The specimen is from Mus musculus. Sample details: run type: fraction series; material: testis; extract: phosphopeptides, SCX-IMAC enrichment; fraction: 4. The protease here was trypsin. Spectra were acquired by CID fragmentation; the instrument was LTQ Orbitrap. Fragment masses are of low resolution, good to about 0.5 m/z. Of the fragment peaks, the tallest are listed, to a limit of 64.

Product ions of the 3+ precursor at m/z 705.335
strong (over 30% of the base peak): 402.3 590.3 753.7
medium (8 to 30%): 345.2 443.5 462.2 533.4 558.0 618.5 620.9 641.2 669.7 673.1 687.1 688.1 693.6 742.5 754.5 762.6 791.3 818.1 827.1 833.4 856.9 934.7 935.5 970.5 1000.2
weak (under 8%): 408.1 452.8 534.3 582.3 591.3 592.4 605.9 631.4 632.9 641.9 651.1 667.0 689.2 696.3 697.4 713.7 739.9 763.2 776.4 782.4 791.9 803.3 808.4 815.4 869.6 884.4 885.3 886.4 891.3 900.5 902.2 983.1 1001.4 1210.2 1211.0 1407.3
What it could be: {"GWAFGS[+79.9663]NSLPIAGSVGMGVAR": 0.55, "GWAFGSNS[+79.9663]LPIAGSVGMGVAR": 0.40}
Source protein: Protein Smaug homolog 2 (Samd4b, Q80XS6) | Position in protein: 543-563 | Neutral mass: 2112.983 Da
Fragment matches under the best match: y3+ at 345.2 | y4+ at 402.3 | y10++ at 452.8 | b4+ at 462.2 | y5+ at 533.4 | y5+ M+1 at 534.3 | y12++ at 558.0 | y6+ at 590.3 | y6+ M+1 at 591.3 | b13-H3PO4++ at 620.9 | b12++ at 641.2 | b13++ at 669.7 | precursor-H3PO4+++ at 673.1 | b16-H3PO4++ at 742.5 | b15-H2O++ at 753.7 | y8+ at 776.4 | b16++ at 791.3 | y9-H2O+ at 815.4 | y17-H2O++ at 818.1 | y17++ at 827.1 | y9+ at 833.4 | b17++ at 856.9 | y18++ at 900.5 | b20++ at 970.5 | b9+ at 1000.2 | b9+ M+1 at 1001.4